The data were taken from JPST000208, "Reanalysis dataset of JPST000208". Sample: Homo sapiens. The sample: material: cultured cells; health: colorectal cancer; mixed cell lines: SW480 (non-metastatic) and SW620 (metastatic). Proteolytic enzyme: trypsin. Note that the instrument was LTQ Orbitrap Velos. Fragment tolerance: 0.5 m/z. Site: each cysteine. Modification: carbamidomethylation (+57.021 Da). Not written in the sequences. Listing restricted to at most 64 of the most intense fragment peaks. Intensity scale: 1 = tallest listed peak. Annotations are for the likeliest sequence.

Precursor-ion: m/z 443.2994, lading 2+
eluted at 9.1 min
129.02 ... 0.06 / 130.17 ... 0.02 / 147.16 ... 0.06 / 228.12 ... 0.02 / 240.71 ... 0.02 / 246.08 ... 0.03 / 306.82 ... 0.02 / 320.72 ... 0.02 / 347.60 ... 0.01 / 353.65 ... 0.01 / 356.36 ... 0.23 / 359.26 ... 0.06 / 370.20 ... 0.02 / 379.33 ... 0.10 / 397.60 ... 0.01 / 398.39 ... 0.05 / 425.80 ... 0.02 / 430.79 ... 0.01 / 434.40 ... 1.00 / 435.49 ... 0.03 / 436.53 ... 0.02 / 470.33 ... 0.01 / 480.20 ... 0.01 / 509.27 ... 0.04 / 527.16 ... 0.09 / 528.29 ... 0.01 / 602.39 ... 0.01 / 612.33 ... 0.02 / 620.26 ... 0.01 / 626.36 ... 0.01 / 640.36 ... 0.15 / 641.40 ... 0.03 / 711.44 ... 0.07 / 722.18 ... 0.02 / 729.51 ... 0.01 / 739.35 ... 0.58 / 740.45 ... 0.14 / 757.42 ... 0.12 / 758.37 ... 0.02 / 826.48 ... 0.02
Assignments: y1 (147.16); y2 (246.08); b5++ (320.72); y6-H2O++ (356.36); y3 (359.26); a3 (370.20); b3 (398.39); precursor-H2O++ (434.40); b4-H2O (509.27); b4 (527.16); b4 isotope (528.29); a5 (612.33); b5 (640.36); b5 isotope (641.40); b6 (739.35); b6 isotope (740.45)
Best hit: RIKEIVK
Confidence: 80%
Lower-ranked matches: RIKELVK 20%
Mass alone cannot separate the I and L versions.
Observed mass: 884.584 Da